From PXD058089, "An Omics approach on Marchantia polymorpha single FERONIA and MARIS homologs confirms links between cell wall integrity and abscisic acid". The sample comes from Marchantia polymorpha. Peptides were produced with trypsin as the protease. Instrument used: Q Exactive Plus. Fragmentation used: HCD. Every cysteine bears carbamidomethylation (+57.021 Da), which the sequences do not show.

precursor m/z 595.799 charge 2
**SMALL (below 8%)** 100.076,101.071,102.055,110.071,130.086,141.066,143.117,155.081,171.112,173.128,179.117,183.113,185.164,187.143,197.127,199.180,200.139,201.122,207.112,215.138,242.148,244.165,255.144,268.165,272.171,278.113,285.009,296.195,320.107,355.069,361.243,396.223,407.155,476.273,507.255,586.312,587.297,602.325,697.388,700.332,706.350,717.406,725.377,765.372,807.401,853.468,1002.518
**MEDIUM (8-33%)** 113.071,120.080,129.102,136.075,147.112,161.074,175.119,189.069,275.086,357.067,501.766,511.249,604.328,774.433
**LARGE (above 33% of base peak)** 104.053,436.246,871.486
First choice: GMMPGIQDTLK
ID confidence: 0.99
Mods: none
Chemical formula: C50H87N13O16S2
Share of listed intensity explained: 70%
Bonds covered: 8 of 10
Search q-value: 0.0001
Observed mass: 1189.583 Da
Fragment matches: y1 (147.112), y3 (361.243), y4 (476.273), y5 (604.328), y6 (717.406), y7 (774.433), y8 (871.486), y8++ (436.246), y9 (1002.518), y9++ (501.766), b2 (189.069), b3 (320.107), y1-H2O (129.102), y1-NH3 (130.086), y5-H2O (586.312), y8-H2O (853.468), a2 (161.074), GI-CO internal (143.117), PG internal (155.081), GI internal (171.112), TL-CO internal (187.143), TL-H2O internal (197.127), TL internal (215.138), IQ internal (242.148), PGI internal (268.165), PGIQ internal (396.223), PGIQD internal (511.249), immonium Q (101.071), immonium M (104.053)